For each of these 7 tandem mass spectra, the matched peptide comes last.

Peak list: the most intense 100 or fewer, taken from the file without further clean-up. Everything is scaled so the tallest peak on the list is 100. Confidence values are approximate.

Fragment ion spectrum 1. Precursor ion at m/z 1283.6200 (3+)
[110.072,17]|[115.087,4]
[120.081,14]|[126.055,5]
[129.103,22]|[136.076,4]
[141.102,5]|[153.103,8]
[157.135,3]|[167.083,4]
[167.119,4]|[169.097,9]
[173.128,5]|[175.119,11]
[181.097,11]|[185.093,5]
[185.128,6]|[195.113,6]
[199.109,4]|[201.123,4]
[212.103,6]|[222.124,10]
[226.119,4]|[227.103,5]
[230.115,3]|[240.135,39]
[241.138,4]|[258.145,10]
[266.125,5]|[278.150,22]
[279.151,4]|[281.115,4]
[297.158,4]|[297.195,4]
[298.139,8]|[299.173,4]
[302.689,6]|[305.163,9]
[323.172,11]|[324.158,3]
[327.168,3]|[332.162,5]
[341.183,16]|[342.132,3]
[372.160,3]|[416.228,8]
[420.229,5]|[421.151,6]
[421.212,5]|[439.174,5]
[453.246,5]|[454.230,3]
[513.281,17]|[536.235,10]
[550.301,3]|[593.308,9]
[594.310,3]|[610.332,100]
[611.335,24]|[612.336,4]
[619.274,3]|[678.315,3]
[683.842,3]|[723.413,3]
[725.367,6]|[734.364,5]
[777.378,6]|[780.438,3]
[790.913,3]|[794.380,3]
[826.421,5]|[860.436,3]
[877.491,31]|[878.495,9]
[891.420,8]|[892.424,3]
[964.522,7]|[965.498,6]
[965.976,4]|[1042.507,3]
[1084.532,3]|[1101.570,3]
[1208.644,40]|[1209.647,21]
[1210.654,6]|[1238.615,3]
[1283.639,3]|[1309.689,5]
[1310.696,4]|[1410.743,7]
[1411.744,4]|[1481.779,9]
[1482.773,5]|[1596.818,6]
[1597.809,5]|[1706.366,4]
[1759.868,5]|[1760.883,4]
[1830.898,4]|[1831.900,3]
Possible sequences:
#1 EKT[Phospho]PPPEDAAVNPLHQTLAYDATTPFSPGLPPPSGR [95%]
Chemical formula: C169H259N44O57P
Bond coverage: 16 of 35
Protein: RNA recognition motif-containing protein (NCU02950, Q7SHF4)
Matched peaks: 110.072 is imm. H | 120.081 is imm. F | 136.076 is imm. Y | 157.135 is internal LA-CO | 167.083 is internal SP-H2O | 167.119 is internal PP-CO | 175.119 is y1 | 181.097 is internal TP-H2O | 185.093 is internal SP | 185.128 is internal LA | 195.113 is internal PP | 199.109 is internal TP | 212.103 is internal NP | 227.103 is internal PE | 230.115 is internal QT | 240.135 is b2-H2O | 241.138 is b2-H2O isotope | 258.145 is b2 | 266.125 is internal HQ | 297.158 is y6-NH3++ | 324.158 is internal PPE | 332.162 is internal PFS | 341.183 is b3-H3PO4 | 342.132 is internal PED | 416.228 is y4 | 421.151 is b3-H2O | 421.212 is internal PPPE | 513.281 is y5 | 536.235 is internal PPPED | 593.308 is y6-NH3 | 594.310 is y6-NH3 isotope | 610.332 is y6 | 611.335 is y6 isotope | 612.336 is y6 2nd isotope | 723.413 is y7 | 780.438 is y8 | 877.491 is y9 | 878.495 is y9 isotope | 964.522 is y10 | 1208.644 is y12 | 1209.647 is y12 isotope | 1210.654 is y12 2nd isotope | 1309.689 is y13 | 1310.696 is y13 isotope | 1410.743 is y14 | 1411.744 is y14 isotope | 1481.779 is y15 | 1482.773 is y15 isotope | 1596.818 is y16 | 1597.809 is y16 isotope | 1759.868 is y17 | 1760.883 is y17 isotope | 1830.898 is y18 | 1831.900 is y18 isotope

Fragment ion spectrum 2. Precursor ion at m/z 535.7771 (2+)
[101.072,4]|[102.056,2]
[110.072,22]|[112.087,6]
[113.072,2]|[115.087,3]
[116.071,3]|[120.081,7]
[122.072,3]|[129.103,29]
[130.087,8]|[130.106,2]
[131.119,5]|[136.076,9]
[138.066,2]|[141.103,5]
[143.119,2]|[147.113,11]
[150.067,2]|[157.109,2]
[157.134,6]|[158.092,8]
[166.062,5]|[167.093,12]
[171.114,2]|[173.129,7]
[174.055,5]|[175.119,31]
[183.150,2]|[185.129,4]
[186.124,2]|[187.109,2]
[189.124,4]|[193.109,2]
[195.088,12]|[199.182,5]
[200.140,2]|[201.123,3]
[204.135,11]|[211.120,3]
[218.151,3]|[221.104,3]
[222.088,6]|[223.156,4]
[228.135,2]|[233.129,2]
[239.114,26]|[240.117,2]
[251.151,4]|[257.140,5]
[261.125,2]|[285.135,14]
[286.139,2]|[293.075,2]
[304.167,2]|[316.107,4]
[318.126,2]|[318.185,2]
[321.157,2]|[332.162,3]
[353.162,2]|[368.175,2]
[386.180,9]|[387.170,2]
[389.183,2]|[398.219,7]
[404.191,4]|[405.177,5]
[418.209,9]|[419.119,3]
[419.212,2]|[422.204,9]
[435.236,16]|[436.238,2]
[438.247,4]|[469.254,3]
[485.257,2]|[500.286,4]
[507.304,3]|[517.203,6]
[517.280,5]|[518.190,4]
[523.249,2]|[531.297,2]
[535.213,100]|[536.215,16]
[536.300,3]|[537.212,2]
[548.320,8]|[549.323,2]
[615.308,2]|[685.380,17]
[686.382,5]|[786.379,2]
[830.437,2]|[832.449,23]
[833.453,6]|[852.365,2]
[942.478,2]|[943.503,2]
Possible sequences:
#1 THFHIPYR [99%]
Chemical formula: C51H71N15O11
Bond coverage: 6 of 7
Protein: non-specific serine/threonine protein kinase (ck-1a, V5IQ40)
Matched peaks: 110.072 is imm. H | 112.087 is imm. R-NH3 | 120.081 is imm. F | 136.076 is imm. Y | 157.109 is y1-H2O | 158.092 is y1-NH3 | 175.119 is y1 | 211.120 is a2 | 221.104 is b2-H2O | 239.114 is b2 | 240.117 is b2 isotope | 321.157 is y2-NH3 | 368.175 is b3-H2O | 386.180 is b3 | 398.219 is internal FHI | 418.209 is y3-NH3 | 419.212 is y3-NH3 isotope | 435.236 is y3 | 436.238 is y3 isotope | 485.257 is y7++ | 531.297 is y4-NH3 | 548.320 is y4 | 549.323 is y4 isotope | 685.380 is y5 | 686.382 is y5 isotope | 832.449 is y6 | 833.453 is y6 isotope

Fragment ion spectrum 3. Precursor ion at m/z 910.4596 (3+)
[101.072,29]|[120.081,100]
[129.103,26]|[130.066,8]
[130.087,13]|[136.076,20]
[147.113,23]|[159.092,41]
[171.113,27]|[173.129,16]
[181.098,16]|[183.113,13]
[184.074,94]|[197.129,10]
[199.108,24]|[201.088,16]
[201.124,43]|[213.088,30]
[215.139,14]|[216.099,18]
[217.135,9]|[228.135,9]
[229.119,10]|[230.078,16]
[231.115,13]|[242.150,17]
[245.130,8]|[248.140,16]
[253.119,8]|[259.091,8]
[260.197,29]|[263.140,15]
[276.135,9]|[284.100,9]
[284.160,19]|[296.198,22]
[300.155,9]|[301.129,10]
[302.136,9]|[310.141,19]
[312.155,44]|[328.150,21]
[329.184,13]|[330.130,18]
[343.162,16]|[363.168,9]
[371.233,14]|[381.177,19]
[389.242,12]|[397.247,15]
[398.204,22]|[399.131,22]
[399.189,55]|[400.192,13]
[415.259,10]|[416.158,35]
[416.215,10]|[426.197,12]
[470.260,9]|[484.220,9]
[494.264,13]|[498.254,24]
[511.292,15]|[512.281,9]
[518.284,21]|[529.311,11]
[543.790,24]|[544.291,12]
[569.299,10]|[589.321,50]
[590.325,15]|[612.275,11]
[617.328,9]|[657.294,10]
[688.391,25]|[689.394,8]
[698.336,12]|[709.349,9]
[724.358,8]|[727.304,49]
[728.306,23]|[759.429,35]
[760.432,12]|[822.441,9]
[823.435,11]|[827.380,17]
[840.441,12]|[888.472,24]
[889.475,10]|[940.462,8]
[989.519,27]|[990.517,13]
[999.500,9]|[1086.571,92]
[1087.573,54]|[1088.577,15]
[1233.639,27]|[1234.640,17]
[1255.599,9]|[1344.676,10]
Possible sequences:
#1 LSITNPDVWNDIQFPTEAVAEELK [99%]
Chemical formula: C123H189N29O41
Bond coverage: 15 of 23
Protein: Eukaryotic translation initiation factor 2 subunit alpha (NCU08277, Q7S8J0)
Matched peaks: 101.072 is imm. Q | 120.081 is imm. F | 129.103 is y1-H2O | 130.087 is y1-NH3 | 147.113 is y1 | 159.092 is imm. W | 171.113 is internal AV | 173.129 is a2 | 181.098 is internal PT-H2O | 183.113 is b2-H2O | 197.129 is internal IT-H2O | 199.108 is internal PT | 201.088 is internal EA | 201.124 is b2 | 213.088 is internal PD | 215.139 is internal IT | 216.099 is internal TN | 217.135 is internal FP-CO | 229.119 is internal DI | 230.078 is internal ND | 242.150 is internal IQ | 245.130 is internal FP | 248.140 is internal QF-CO | 259.091 is internal EE | 260.197 is y2 | 276.135 is internal QF | 296.198 is b3-H2O | 300.155 is internal EAV | 301.129 is internal WN | 302.136 is internal TEA | 310.141 is internal PTE-H2O | 312.155 is internal PDV | 328.150 is internal PTE | 329.184 is internal ITN | 330.130 is internal AEE | 343.162 is internal NDI | 371.233 is y3-H2O | 389.242 is y3 | 397.247 is b4-H2O | 399.189 is internal PTEA | 400.192 is internal PTEA isotope | 415.259 is b4 | 416.158 is internal WND | 416.215 is internal SITN | 426.197 is internal NPDV | 498.254 is internal PTEAV | 511.292 is b5-H2O | 518.284 is y4 | 543.790 is y10++ | 544.291 is y10++ isotope | 569.299 is internal PTEAVA | 589.321 is y5 | 590.325 is y5 isotope | 617.328 is y11++ | 688.391 is y6 | 689.394 is y6 isotope | 724.358 is b7-NH3 | 727.304 is internal PDVWND | 728.306 is internal PDVWND isotope | 759.429 is y7 | 760.432 is y7 isotope | 822.441 is b8-H2O | 840.441 is b8 | 888.472 is y8 | 889.475 is y8 isotope | 989.519 is y9 | 990.517 is y9 isotope | 1086.571 is y10 | 1087.573 is y10 isotope | 1088.577 is y10 2nd isotope | 1233.639 is y11 | 1234.640 is y11 isotope | 1255.599 is b11 | 1344.676 is y12-NH3

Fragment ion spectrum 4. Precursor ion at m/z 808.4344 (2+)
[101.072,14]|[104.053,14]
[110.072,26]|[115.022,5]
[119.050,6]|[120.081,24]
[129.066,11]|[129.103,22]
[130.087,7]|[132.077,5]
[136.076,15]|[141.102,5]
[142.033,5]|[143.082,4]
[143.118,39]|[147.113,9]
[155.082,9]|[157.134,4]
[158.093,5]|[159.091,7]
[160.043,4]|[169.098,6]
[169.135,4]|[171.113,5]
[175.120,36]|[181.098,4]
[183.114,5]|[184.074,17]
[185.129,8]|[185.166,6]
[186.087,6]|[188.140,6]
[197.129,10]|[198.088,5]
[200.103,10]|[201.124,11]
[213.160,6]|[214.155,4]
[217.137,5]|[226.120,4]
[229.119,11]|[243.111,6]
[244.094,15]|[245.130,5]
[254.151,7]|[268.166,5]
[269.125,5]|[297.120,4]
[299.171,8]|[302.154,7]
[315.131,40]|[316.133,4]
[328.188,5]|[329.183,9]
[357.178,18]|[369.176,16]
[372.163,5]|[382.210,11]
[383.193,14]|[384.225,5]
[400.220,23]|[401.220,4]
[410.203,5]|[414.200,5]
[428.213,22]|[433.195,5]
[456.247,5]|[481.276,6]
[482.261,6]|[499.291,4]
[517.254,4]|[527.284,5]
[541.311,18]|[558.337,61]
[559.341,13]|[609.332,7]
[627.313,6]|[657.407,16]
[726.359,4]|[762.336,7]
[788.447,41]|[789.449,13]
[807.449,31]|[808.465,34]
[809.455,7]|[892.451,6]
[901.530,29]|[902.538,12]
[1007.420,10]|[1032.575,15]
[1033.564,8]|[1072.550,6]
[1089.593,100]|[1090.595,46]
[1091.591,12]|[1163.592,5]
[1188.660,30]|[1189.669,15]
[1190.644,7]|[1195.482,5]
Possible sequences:
#1 AGADLVGMIMVPGTKR [99%]
Chemical formula: C69H122N20O20S2
Bond coverage: 11 of 15
Protein: Multifunctional tryptophan biosynthesis protein (trp-1, P00908)
Matched peaks: 101.072 is a2 | 104.053 is imm. M | 129.066 is b2 | 155.082 is internal PG | 158.093 is y1-NH3 | 169.135 is internal VP-CO | 175.120 is y1 | 185.166 is internal LV-CO | 197.129 is internal VP | 200.103 is b3 | 201.124 is internal DL-CO | 213.160 is internal LV | 217.137 is internal MI-CO | 229.119 is internal DL | 244.094 is internal GAD | 245.130 is internal MI | 254.151 is internal VPG | 297.120 is b4-H2O | 302.154 is internal GMI | 315.131 is b4 | 316.133 is b4 isotope | 328.188 is internal DLV | 357.178 is internal GADL | 384.225 is internal PGTK | 400.220 is a5 | 401.220 is internal LVGM | 410.203 is b5-H2O | 428.213 is b5 | 433.195 is internal GMIM | 499.291 is a6 | 527.284 is b6 | 541.311 is y5-NH3 | 558.337 is y5 | 559.341 is y5 isotope | 657.407 is y6 | 788.447 is y7 | 789.449 is y7 isotope | 901.530 is y8 | 902.538 is y8 isotope | 1032.575 is y9 | 1089.593 is y10 | 1090.595 is y10 isotope | 1091.591 is y10 2nd isotope | 1188.660 is y11 | 1189.669 is y11 isotope

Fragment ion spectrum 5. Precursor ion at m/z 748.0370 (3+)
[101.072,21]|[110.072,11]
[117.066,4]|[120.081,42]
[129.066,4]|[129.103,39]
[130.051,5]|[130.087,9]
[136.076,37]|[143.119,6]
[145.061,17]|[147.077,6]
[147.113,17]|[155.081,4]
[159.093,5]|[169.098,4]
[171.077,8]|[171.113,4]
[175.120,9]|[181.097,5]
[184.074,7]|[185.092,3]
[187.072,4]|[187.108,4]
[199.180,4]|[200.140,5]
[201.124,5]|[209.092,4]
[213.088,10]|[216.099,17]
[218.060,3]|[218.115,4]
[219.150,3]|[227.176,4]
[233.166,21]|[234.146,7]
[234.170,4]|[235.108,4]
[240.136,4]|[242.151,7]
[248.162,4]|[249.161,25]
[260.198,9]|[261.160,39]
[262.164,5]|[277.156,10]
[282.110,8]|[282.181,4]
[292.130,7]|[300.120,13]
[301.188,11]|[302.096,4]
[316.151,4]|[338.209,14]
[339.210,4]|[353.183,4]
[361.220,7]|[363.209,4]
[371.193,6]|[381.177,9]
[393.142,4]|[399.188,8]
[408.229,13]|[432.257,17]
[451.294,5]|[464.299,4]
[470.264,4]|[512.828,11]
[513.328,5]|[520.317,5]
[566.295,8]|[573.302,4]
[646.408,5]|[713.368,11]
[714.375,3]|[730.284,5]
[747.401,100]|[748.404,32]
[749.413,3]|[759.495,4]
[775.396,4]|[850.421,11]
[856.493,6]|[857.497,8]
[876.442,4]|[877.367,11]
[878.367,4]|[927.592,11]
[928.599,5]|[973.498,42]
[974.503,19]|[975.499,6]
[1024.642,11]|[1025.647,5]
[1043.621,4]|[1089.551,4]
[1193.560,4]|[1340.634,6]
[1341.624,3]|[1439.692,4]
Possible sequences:
#1 IYQPDSVVFDEVHFGGFASK [90%]
Chemical formula: C105H148N24O31
Bond coverage: 9 of 19
Protein: dolichyl-phosphate-mannose--protein mannosyltransferase (NCU01912, V5IRE4)
Matched peaks: 101.072 is imm. Q | 110.072 is imm. H | 120.081 is imm. F | 129.103 is y1-H2O | 130.087 is y1-NH3 | 136.076 is imm. Y | 147.113 is y1 | 218.115 is y4-NH3++ | 234.146 is y2 | 249.161 is a2 | 277.156 is b2 | 282.110 is internal PDS-H2O | 300.120 is internal PDS | 399.188 is internal PDSV | 566.295 is y6 | 713.368 is y7 | 714.375 is y7 isotope | 850.421 is y8 | 1193.560 is y11 | 1340.634 is y12 | 1439.692 is y13

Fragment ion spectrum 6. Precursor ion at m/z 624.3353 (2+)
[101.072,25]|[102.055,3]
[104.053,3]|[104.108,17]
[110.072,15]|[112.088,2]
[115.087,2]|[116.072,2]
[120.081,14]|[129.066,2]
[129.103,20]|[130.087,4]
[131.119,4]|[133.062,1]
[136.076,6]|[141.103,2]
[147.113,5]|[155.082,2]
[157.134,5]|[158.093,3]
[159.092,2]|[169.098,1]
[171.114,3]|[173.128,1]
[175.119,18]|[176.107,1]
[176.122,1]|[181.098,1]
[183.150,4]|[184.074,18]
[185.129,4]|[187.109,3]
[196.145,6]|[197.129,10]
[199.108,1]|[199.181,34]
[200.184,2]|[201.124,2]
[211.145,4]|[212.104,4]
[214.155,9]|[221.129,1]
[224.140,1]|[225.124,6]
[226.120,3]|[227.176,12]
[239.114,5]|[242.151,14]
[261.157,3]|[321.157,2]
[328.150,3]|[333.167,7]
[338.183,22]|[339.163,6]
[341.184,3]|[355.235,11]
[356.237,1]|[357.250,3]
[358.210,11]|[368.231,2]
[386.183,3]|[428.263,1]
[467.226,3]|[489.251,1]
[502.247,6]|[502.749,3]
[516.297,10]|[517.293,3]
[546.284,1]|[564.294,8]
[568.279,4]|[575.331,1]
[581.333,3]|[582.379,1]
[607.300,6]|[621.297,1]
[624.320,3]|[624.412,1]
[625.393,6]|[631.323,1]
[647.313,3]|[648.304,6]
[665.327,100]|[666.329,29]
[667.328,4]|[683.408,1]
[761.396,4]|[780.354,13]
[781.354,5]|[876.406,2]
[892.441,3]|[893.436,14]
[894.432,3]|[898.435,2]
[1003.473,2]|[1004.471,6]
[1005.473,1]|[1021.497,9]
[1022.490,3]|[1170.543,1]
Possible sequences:
#1 ILQIDPTEYR [99%]
Chemical formula: C56H90N14O18
Bond coverage: 8 of 9
Protein: Coatomer subunit alpha (NCU10066, Q7S028)
Matched peaks: 101.072 is imm. Q | 102.055 is imm. E | 112.088 is imm. R-NH3 | 136.076 is imm. Y | 158.093 is y1-NH3 | 171.114 is internal PT-CO | 175.119 is y1 | 176.122 is y1 isotope | 181.098 is internal PT-H2O | 199.108 is internal PT | 199.181 is a2 | 200.184 is a2 isotope | 214.155 is internal LQ-CO | 227.176 is b2 | 242.151 is internal LQ | 321.157 is y2-NH3 | 328.150 is internal PTE | 333.167 is y5++ | 338.183 is y2 | 355.235 is b3 | 356.237 is b3 isotope | 467.226 is y3 | 502.247 is y8-H2O++ | 502.749 is y8-H2O++ isotope | 568.279 is y4 | 647.313 is y5-H2O | 648.304 is y5-NH3 | 665.327 is y5 | 666.329 is y5 isotope | 667.328 is y5 2nd isotope | 780.354 is y6 | 781.354 is y6 isotope | 876.406 is y7-NH3 | 893.436 is y7 | 894.432 is y7 isotope | 1004.471 is y8-NH3 | 1005.473 is y8-NH3 isotope | 1021.497 is y8

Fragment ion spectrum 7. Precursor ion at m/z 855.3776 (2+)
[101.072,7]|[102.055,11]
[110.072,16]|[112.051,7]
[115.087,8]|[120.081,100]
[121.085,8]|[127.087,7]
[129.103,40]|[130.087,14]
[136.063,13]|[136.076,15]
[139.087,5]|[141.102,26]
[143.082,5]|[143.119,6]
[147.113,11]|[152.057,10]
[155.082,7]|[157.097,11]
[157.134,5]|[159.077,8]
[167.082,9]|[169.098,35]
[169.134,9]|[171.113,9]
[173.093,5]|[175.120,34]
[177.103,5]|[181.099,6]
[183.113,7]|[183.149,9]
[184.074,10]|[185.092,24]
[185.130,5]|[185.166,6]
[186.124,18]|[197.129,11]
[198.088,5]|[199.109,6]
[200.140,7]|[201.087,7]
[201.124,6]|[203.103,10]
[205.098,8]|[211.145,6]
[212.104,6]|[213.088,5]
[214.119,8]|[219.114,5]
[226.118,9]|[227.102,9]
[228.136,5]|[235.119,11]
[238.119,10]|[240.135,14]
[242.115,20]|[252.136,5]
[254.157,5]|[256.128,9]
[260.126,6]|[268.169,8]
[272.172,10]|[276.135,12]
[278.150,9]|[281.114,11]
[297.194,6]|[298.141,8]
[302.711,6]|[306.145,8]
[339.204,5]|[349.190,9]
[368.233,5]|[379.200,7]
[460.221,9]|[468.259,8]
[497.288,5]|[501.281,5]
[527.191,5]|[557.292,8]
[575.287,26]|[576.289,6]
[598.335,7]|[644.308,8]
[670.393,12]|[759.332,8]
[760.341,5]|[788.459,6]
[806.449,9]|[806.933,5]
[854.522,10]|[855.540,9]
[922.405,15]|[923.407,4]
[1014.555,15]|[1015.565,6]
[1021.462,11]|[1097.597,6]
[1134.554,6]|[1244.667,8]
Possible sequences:
#1 TTGFALVYDS[Phospho]PEAMK [99%]
Chemical formula: C73H113N16O27PS
Bond coverage: 6 of 14
Protein: 40S ribosomal protein S24 (NCU07182, Q1K5V9)
Matched peaks: 102.055 is imm. E | 120.081 is imm. F | 121.085 is imm. F isotope | 129.103 is y1-H2O | 130.087 is y1-NH3 | 136.076 is imm. Y | 147.113 is y1 | 185.092 is b2-H2O | 203.103 is b2 | 242.115 is b3-H2O | 260.126 is b3 | 276.135 is internal GFA | 278.150 is y2 | 298.141 is internal PEA | 306.145 is internal TGF | 349.190 is y3 | 460.221 is b5-H2O | 575.287 is y5 | 576.289 is y5 isotope | 644.308 is y6-H3PO4 | 759.332 is y7-H3PO4 | 760.341 is y7-H3PO4 isotope | 922.405 is y8-H3PO4 | 923.407 is y8-H3PO4 isotope | 1021.462 is y9-H3PO4 | 1134.554 is b11-H3PO4

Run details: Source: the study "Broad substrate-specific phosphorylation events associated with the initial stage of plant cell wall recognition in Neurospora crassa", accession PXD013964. Organism: Neurospora crassa. The proteins underwent trypsin digestion. MS used: Q Exactive.